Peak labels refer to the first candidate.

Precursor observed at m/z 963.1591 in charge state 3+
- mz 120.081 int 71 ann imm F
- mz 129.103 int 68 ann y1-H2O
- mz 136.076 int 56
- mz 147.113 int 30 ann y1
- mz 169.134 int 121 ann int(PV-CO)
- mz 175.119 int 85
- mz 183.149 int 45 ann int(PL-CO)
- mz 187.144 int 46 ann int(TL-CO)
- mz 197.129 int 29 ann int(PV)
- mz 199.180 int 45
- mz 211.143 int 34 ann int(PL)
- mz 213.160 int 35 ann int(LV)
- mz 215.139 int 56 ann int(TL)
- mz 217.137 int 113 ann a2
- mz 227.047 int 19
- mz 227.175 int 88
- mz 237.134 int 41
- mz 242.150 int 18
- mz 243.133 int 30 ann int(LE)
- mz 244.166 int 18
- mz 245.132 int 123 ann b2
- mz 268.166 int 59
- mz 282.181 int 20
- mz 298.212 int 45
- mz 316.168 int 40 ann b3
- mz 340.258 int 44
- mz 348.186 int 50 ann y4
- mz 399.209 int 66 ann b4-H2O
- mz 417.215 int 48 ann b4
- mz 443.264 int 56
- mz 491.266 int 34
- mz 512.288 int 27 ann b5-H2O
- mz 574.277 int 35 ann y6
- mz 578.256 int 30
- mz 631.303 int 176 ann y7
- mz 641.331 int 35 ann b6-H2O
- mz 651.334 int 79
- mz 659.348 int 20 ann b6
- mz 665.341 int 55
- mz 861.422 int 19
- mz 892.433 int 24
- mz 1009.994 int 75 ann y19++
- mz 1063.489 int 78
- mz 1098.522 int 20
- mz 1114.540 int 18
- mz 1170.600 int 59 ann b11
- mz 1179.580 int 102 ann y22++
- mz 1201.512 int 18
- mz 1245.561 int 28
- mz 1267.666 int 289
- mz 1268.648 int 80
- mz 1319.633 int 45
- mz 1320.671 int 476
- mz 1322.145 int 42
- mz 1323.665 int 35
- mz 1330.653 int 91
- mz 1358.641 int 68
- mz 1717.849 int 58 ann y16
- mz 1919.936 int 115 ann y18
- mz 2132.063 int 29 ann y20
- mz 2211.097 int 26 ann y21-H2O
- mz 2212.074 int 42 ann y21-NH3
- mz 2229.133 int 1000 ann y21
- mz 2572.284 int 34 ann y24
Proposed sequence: LMATLEPLVSDTNC(cam)RPVFLVGPEGSGK
Est. probability: 0.99
Error: -2.2 ppm
Explained intensity: 57%
Cleavages seen: 13 of 26
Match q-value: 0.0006
Protein: Cytoplasmic dynein 2 heavy chain 1 (Tb11.02.0030, Q386R7)
Protein positions: 2300-2326
Protein's organism: Trypanosoma brucei
Measured neutral mass: 2886.455 Da
Order not fixed by the main ion series: L1-M2, S10-D11, T12-V20, P22-E23, G24-G26

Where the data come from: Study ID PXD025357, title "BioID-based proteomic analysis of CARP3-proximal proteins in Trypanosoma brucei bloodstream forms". Sample origin: Trypanosoma brucei. Conditions of this sample: material: cells; time: bloodstream form. Enzyme used for proteolysis: trypsin. Acquisition instrument: Q Exactive. Peaks come from MaxQuant's processed lists, in which most multiply charged fragments are given as 1+.